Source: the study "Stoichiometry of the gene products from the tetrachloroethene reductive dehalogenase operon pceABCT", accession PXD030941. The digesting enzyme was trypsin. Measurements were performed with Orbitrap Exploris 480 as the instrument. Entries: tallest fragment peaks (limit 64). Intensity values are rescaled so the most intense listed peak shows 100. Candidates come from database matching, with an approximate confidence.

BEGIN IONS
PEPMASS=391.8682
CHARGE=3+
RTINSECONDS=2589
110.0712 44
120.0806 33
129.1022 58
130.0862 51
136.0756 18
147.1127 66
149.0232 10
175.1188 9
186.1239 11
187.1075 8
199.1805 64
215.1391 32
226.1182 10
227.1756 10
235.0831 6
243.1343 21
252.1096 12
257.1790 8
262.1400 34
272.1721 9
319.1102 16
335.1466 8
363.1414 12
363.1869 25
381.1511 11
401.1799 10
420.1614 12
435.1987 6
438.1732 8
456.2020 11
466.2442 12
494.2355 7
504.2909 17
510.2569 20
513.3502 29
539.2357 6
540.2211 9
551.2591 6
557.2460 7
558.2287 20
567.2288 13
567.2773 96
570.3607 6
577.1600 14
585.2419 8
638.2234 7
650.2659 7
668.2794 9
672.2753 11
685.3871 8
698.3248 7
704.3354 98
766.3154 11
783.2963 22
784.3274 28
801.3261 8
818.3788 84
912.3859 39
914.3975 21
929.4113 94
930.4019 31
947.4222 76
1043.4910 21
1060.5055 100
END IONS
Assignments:
- 147.1127: y1
- 262.1400: y2
- 363.1869: y3
- 510.2569: y4
- 567.2773: y5
- 704.3354: y6
- 818.3788: y7
- 947.4222: y8
- 1060.5055: y9
- 227.1756: b2
- 129.1022: y1-H2O
- 130.0862: y1-NH3
- 401.1799: y7-NH3++
- 929.4113: y8-H2O
- 930.4019: y8-NH3
- 199.1805: a2
- 215.1391: internal LE-CO
- 243.1343: internal LE
- 252.1096: internal NH
- 363.1414: internal ENH-H2O
- 381.1511: internal ENH
- 438.1732: internal ENHG
- 456.2020: internal NHGF
- 494.2355: internal LENH
- 110.0712: imm H
- 120.0806: imm F
Top candidate: LLENHGFTDK
Posterior probability: 99%
Modified residues: none
Formula: C52H80N14O17
Share of listed intensity explained: 70%
Cleavages seen: 9 of 9
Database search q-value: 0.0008
Order taken from the database: none